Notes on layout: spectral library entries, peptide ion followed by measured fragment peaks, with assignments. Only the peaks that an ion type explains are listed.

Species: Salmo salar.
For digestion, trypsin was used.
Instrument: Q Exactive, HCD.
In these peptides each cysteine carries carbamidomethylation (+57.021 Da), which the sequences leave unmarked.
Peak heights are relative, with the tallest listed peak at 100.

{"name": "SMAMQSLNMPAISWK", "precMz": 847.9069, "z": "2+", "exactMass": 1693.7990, "peakList": [[129.102, 100, "y1-H2O"], [147.113, 15, "y1"], [159.092, 18, "Imm-W"], [169.097, 11, "PA internal"], [191.085, 47, "a2"], [201.123, 10, "SL internal"], [203.086, 11, "MA internal"], [219.080, 81, "b2"], [260.106, 11, "MQ internal"], [290.117, 88, "b3"], [420.223, 50, "y3"], [946.476, 14, "y8"], [1146.596, 37, "y10"]]}
Certainty: 99%

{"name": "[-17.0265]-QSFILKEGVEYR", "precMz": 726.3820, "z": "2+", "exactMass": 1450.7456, "peakList": [[102.056, 8, "Imm-E"], [120.081, 100, "Imm-F"], [136.076, 31, "Imm-Y"], [158.092, 10, "y1-NH3"], [175.119, 30, "y1"], [242.185, 10, "LK internal"], [338.181, 54, "y2"], [346.139, 7, "b3"], [431.229, 50, "a4"], [459.225, 28, "b4"], [566.291, 6, "y4"], [623.314, 52, "y5"], [752.359, 73, "y6"], [880.451, 77, "y7"], [993.539, 72, "y8"]]}
Certainty: 99%

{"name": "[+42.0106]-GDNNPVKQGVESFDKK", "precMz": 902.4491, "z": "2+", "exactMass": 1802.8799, "peakList": [[129.102, 100, "y1-H2O"], [147.113, 10, "y1"], [215.066, 12, "b2"], [244.128, 19, "DK internal"], [275.208, 67, "y2"], [325.223, 13, "PVK internal"], [329.107, 12, "b3"], [390.231, 13, "y3"], [426.128, 15, "b4-NH3"], [443.155, 73, "b4"], [540.202, 17, "b5"], [622.246, 37, "b6-NH3"], [624.331, 33, "y5"], [681.366, 13, "y12^2+"], [909.463, 38, "y8"], [1020.502, 36, "y9-NH3"], [1037.517, 17, "y9"], [1165.628, 37, "y10"], [1361.742, 49, "y12"], [1529.680, 18, "b14"]]}
Certainty: 99%

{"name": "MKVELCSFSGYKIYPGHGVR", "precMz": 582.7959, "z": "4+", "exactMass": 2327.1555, "peakList": [[175.119, 28, "y1"], [201.123, 14, "VE-CO internal"], [226.120, 6, "y4-NH3^2+"], [229.119, 28, "VE internal"], [234.638, 9, "y4^2+"], [242.186, 6, "KI internal"], [260.142, 8, "b2"], [311.674, 27, "y6^2+"], [331.208, 11, "y3"], [359.209, 12, "b3"], [468.262, 9, "y4"], [488.257, 10, "b4"], [525.292, 15, "y5"], [622.343, 100, "y6"], [667.353, 15, "y12^2+"], [784.396, 10, "y14^2+"], [785.401, 98, "y7"], [864.420, 12, "y15^2+"], [898.490, 53, "y8"], [1026.583, 27, "y9"]]}
Certainty: 99%

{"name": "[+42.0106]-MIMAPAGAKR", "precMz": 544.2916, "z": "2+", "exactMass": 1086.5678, "peakList": [[84.082, 23, "Imm-K-NH3"], [86.098, 100, "Imm-L/I"], [104.054, 11, "Imm-M"], [141.102, 2, "AP-CO internal"], [146.064, 2, "a1"], [169.097, 4, "AP internal"], [175.119, 18, "y1"], [217.136, 6, "IM-CO internal"], [226.118, 3, "PAG internal"], [245.131, 7, "IM internal"], [287.142, 43, "b2"], [297.157, 3, "APAG internal"], [300.185, 22, "y6^2+"], [335.702, 3, "y7^2+"], [418.181, 8, "b3"], [457.765, 2, "y9^2+"], [502.308, 7, "y5"], [582.333, 2, "y6-NH3"], [599.361, 42, "y6"], [670.398, 25, "y7"], [801.439, 20, "y8"]]}
Certainty: 99%

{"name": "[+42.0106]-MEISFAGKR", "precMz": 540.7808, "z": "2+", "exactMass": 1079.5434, "peakList": [[84.046, 13, "Imm-E-H2O"], [84.082, 34, "Imm-K-NH3"], [86.098, 100, "Imm-L/I"], [102.056, 24, "Imm-E"], [104.054, 14, "Imm-M"], [120.081, 74, "Imm-F"], [146.064, 17, "a1"], [174.058, 26, "b1"], [175.119, 17, "y1"], [201.124, 3, "IS internal"], [215.140, 5, "EI-CO internal"], [243.134, 4, "EI internal"], [303.101, 14, "b2"], [333.191, 7, "y6^2+"], [431.272, 3, "y4"], [578.341, 5, "y5"], [665.372, 36, "y6"], [778.455, 7, "y7"]]}
Certainty: 99%